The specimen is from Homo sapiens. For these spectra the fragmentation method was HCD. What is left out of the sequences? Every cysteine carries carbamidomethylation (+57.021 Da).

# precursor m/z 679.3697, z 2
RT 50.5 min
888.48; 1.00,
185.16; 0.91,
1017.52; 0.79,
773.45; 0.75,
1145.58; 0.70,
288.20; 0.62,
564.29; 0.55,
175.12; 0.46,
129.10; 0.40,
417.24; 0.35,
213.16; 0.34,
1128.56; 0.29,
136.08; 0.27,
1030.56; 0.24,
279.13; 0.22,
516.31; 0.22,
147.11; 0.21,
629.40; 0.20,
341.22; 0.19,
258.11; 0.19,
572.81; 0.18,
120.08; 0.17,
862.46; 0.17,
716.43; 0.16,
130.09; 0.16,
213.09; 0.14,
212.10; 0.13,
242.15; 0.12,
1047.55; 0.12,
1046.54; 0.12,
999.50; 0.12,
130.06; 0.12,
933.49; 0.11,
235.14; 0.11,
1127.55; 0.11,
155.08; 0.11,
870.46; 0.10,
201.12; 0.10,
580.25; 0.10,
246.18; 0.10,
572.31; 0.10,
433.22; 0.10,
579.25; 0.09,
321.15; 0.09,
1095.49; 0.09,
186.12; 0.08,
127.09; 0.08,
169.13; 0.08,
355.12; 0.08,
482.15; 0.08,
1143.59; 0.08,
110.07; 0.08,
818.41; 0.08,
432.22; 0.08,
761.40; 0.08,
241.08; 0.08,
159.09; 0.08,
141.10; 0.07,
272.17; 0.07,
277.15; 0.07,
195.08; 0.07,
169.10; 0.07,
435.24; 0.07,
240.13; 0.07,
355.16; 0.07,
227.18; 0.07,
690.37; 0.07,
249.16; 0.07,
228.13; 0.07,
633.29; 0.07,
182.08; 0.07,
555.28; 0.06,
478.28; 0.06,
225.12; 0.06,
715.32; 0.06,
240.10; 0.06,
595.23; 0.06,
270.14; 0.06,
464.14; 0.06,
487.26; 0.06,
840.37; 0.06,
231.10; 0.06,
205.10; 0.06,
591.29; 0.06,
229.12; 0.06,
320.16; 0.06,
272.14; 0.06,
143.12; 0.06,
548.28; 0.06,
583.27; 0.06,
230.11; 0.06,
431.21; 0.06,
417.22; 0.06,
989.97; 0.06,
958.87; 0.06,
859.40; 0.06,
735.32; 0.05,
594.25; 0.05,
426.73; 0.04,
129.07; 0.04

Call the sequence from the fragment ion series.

Precursor m/z 679.3697 at 2+ works out to 1356.725 Da neutral mass.

In the y series, reading runs from the C-terminus and begins at water plus a proton (19.018):
y1 175.12: +156.10 = R
y2 288.20: +113.08 = L/I
y3 417.24: +129.04 = E
y4 516.31: +99.07 = V
y5 629.40: +113.09 = L/I
y6 716.43: +87.03 = S
y7 773.45: +57.02 = G
y8 888.48: +115.03 = tentatively D
y9 1017.52: +129.04 = E
y10 1145.58: +128.06 = Q
What is left from the last y ion to MH+: 212.15 = possibly L/I + V (order not shown)

b series, N-terminal residue first, counted from a proton (1.007):
b2 213.16: +212.15 = possibly L/I + V (order not shown)
b3 341.22: +128.06 = Q

What the steps support is [gap 212.15]QE[gap 115.03]GSLVELR; they leave the rest open. L is written for L/I.

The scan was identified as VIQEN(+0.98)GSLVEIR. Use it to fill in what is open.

VI accounts for the 212.15 gap (calc. 212.152).
N(+0.98) accounts for the 115.03 gap (calc. 115.027).
The whole peptide comes to 1356.725 Da, against 1356.725 measured.

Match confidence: almost certain
Identified fragments: 175.12 is y1, 288.20 is y2, 417.24 is y3, 516.31 is y4, 629.40 is y5, 716.43 is y6, 773.45 is y7, 888.48 is y8, 1017.52 is y9, 1145.58 is y10, 213.16 is b2, 341.22 is b3, 870.46 is y8-H2O, 1128.56 is y10-NH3, 564.29 is y10-H2O++, 185.16 is a2, 201.12 is int(SL), 229.12 is int(VE), 230.11 is int(QE-CO), 240.10 is int(QE-H2O), 242.15 is int(IQ), 258.11 is int(QE)